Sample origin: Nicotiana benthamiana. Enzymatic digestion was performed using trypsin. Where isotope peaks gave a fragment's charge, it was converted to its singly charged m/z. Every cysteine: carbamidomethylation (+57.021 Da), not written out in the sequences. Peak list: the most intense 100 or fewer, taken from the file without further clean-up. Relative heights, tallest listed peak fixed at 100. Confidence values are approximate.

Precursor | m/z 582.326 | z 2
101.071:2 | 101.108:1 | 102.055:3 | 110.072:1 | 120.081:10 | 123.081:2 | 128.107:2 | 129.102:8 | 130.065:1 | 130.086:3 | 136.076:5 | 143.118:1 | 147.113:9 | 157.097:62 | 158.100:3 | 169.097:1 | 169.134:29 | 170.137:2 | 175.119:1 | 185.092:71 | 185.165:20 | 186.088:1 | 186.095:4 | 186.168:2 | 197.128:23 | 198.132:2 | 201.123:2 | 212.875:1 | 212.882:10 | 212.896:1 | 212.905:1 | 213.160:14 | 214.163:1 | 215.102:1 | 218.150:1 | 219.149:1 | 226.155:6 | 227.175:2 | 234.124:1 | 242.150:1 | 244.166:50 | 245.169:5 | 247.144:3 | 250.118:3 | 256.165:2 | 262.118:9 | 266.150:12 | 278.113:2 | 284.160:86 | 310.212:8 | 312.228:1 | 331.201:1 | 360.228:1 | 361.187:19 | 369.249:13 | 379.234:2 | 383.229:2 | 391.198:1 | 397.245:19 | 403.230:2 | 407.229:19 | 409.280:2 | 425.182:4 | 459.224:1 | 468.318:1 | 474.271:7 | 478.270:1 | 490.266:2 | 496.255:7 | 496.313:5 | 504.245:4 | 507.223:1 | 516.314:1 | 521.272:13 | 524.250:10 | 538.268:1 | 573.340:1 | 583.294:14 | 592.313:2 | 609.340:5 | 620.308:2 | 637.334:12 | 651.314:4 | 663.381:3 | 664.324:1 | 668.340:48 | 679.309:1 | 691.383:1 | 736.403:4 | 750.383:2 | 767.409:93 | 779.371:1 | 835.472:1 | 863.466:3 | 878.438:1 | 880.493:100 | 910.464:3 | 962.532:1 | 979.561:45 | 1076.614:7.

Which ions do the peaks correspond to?
101.108 immonium K, 120.081 immonium F, 129.102 y1-H2O, 130.086 y1-NH3, 136.076 immonium Y, 147.113 y1, 157.097 a2, 158.100 a2 13C, 169.134 internal-PV-CO, 170.137 internal-PV-CO 13C, 185.092 b2, 185.165 internal-VI-CO, 186.095 b2 13C, 186.168 internal-VI-CO 13C, 197.128 internal-PV, 198.132 internal-PV 13C, 213.160 internal-VI, 214.163 internal-VI 13C, 219.149 internal-VF-CO, 226.155 y2-H2O, 234.124 internal-FN-CO, 244.166 y2, 245.169 y2 13C, 247.144 internal-VF, 250.118 internal-NY-CO, 256.165 a3, 262.118 internal-FN, 266.150 b3-H2O, 278.113 internal-NY, 284.160 b3, 310.212 internal-PVI, 312.228 internal-VIV, 360.228 internal-IVF, 361.187 internal-VFN, 369.249 a4, 379.234 b4-H2O, 397.245 b4, 407.229 y3, 409.280 internal-PVIV, 425.182 internal-FNY, 468.318 a5, 474.271 internal-IVFN, 496.313 b5, 504.245 y4-NH3, 521.272 y4, 524.250 internal-VFNY, 651.314 y5-NH3, 668.340 y5, 750.383 y6-NH3, 767.409 y6, 863.466 y7-NH3, 880.493 y7, 962.532 y8-NH3, 979.561 y8, 1076.614 y9

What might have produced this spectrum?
{"SPVIVFNYPK": 0.99}

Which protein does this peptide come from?
asparagine--tRNA ligase (LOC104243459, A0A1U7YDS2, Nicotiana sylvestris), residues 467 to 476; it is shared, with other genes numbering 3.